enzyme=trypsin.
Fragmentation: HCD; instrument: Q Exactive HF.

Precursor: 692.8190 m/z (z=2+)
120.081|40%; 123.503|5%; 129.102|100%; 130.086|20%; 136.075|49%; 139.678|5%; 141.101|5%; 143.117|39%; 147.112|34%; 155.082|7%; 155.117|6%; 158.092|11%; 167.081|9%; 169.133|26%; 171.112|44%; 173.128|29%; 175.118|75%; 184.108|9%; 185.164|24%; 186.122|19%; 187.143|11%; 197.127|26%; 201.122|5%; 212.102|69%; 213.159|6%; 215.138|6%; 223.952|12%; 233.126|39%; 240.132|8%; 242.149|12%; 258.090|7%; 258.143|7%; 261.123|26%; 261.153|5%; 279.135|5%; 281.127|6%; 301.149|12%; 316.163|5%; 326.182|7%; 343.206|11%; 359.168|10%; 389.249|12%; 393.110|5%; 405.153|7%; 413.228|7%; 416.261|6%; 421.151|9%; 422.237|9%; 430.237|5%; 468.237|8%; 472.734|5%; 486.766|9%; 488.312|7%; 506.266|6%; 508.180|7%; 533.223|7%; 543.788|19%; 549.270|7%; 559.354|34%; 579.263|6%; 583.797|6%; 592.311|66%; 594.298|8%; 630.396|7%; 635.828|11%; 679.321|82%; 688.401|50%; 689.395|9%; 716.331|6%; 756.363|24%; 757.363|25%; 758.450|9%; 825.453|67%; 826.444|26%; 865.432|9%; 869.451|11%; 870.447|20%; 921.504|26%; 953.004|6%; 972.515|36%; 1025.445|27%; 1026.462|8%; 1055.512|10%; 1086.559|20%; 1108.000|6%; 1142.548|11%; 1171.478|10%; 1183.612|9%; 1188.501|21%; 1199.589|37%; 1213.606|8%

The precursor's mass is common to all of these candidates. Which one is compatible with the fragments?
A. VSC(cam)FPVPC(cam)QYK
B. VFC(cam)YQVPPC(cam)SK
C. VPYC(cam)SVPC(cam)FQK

Answer C: VPYC(cam)SVPC(cam)FQK.

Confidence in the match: 99%
Peak labels: {"y1": 147.112, "y3": 422.237, "y5": 679.321, "y8": 1025.445, "y9": 1188.501, "b2": 197.127, "y1-H2O": 129.102, "y1-NH3": 130.086, "y2-NH3": 258.143, "y9-NH3": 1171.478, "a2": 169.133, "int. PYC(cam)": 421.151, "int. PYC(cam)S": 508.180, "immonium F": 120.081, "immonium Y": 136.075}